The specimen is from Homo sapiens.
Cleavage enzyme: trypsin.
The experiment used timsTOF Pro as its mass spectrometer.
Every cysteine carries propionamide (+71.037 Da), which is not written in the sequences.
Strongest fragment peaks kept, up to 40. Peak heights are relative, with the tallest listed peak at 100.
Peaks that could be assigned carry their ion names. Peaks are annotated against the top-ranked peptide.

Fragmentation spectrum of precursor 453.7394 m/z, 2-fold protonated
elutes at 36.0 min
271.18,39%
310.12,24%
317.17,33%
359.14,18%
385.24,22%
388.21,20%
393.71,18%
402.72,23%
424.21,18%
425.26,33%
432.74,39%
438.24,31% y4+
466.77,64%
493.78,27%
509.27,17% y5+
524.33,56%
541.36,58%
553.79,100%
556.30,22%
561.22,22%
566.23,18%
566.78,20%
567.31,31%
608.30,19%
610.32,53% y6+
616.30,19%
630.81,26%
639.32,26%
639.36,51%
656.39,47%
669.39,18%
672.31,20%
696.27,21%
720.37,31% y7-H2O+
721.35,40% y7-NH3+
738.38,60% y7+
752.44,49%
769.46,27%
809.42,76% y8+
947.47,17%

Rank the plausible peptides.
1. PAQTASGFK: 99%

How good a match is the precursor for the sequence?
Referenced to the computed m/z of 453.7376, the error is +3.9 ppm.

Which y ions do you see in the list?
y4, y5, y6, y7 and y8.

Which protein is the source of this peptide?
BAR/IMD domain-containing adapter protein 2 (BAIAP2, Q9UQB8), residues 479 to 487.

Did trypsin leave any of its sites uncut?
None were missed.